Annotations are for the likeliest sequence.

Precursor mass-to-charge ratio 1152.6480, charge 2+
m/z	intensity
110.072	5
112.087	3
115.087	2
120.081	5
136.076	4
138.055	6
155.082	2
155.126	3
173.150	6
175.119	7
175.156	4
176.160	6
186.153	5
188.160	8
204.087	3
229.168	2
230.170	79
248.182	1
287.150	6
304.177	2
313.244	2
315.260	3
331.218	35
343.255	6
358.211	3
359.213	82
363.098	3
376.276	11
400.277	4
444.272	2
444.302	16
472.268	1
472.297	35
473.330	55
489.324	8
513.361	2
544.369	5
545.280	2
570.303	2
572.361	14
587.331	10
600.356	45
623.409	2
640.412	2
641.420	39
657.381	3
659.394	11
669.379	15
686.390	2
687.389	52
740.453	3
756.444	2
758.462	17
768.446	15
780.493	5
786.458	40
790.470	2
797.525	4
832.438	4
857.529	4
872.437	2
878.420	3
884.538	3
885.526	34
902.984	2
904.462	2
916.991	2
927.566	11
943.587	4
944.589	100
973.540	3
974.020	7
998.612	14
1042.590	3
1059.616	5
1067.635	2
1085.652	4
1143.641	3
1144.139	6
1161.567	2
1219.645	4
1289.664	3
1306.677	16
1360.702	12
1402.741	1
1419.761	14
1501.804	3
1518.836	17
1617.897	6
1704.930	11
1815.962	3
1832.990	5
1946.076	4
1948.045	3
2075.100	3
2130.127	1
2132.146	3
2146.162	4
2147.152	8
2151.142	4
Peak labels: 944.589 is y6, 359.213 is b1, 230.170 is intact tag, 473.330 is y2, 687.389 is b4, 600.356 is b3, 786.458 is b5, 641.420 is y4, 472.297 is b2, 331.218 is a1, 885.526 is b6, 758.462 is a5, 1518.836 is y11, 1306.677 is y9, 444.302 is a2, 768.446 is b5-H2O, 669.379 is b4-H2O, 998.612 is b7, 572.361 is a3, 1419.761 is y10, 1360.702 is b10, 927.566 is y6-NH3, 376.276 is y1, 659.394 is a4, 1704.930 is y13, 1144.139 is precursor-NH3^2, 1617.897 is y12, 780.493 is y5-NH3, 120.081 is imm(F), 1059.616 is y7, 1832.990 is y14, 544.369 is y3, 1946.076 is y15, 1219.645 is y8, 1085.652 is b8, 797.525 is y5, 832.438 is b12^2, 857.529 is a6, 1143.641 is precursor-H2O^2, 1289.664 is y9-NH3, 112.087 is imm(R-NH3), 1815.962 is y14-NH3, 1042.590 is y7-NH3, 1501.804 is y11-NH3, 363.098 is int. SC[Carbamidomethyl]D, 973.540 is y15^2, 304.177 is int. FR, 623.409 is y4-H2O, 916.991 is y14^2, 1067.635 is b8-H2O, 1402.741 is y10-NH3, 472.268 is int. FRPA
Call: [TMT6plex]-ELQSVVLSC[Carbamidomethyl]DFRPAPK[TMT6plex]
ID confidence: 0.99
Could also be: n/a
Modifications: a TMT 6/10/11-plex tag on the N-terminus, carbamidomethylation on C9 and a TMT 6/10/11-plex tag on K16 | Calculated mass: 2303.2713 Da | Precursor error: +4.4 ppm | Source protein: Obscurin (Obscn, A2AAJ9) | Protein positions: 2914-2929 | Stretches of unproven order: none

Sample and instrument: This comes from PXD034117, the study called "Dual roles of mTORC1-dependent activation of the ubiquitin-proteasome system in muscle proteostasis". The sample comes from Mus musculus. The sample: material: skeletal muscle. Proteolytic enzyme: trypsin. Measurements were performed with Q Exactive HF as the instrument.